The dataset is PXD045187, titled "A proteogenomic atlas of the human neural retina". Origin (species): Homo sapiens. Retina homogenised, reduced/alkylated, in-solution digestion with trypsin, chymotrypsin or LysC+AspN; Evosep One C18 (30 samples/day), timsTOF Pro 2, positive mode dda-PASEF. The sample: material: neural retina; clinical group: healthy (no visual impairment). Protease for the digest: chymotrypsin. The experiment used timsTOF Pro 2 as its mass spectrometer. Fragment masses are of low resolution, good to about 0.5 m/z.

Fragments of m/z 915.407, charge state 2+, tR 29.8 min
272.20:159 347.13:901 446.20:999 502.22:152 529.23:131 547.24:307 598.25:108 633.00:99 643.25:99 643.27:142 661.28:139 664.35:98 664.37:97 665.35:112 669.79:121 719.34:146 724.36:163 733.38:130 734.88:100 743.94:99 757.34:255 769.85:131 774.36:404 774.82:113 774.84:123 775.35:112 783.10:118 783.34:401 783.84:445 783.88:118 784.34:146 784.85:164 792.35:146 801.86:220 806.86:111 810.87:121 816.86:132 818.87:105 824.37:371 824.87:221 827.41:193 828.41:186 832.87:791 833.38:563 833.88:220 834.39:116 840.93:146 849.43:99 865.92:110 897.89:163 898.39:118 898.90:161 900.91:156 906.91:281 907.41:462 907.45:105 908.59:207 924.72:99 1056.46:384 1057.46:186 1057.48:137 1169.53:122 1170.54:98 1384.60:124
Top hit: NCEVTNLNDYRENVF - 99%
Modifications: none
Chemical formula: C77H116N22O28S
Share of listed intensity explained: 43%
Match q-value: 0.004
Organism: Homo sapiens
Measured neutral mass: 1828.799 Da
Interpreted peaks: 446.20 = b4, 347.13 = b3, 832.87 = b14(2+), 774.36 = b7, 783.34 = b13(2+), 1056.46 = y8, 547.24 = b5, 757.34 = b7-NH3, 827.41 = y6, 1057.46 = y8 isotope, 643.27 = b6-H2O, 661.28 = b6, 529.23 = b5-H2O, 1384.60 = y11, 1169.53 = y9, 806.86 = y13(2+), 664.35 = y5, 1170.54 = y9 isotope